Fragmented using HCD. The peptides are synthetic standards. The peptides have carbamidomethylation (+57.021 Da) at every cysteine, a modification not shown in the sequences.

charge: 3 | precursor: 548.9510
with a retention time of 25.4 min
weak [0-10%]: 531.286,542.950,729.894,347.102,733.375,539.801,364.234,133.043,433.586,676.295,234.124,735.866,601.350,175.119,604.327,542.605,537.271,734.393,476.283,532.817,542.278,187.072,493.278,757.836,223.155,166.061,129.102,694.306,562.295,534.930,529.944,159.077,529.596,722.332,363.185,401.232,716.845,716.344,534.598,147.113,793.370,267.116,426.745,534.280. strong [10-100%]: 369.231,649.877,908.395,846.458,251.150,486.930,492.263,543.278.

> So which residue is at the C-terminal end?
Arginine (R)

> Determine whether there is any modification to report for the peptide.
No modifications to list.

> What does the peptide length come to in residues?
14 residues long.

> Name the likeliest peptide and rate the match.
GECPHLVDVRLGHR - 99%

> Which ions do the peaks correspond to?
mz,ion
175.119,y1+
369.231,y6++
426.745,y7++
476.283,y8++
532.817,y9++
601.350,y10++
649.877,y11++
433.586,y11+++
729.894,y12++
486.930,y12+++
529.944,y13+++
187.072,b2+
347.102,b3+
694.306,b6+
793.370,b7+
908.395,b8+
735.866,b13++
676.295,b6-H2O+
159.077,a2+
542.950,prec-H2O+++
543.278,prec-NH3+++
223.155,int(HL-CO)
251.150,int(HL)
133.043,imm(C(cam))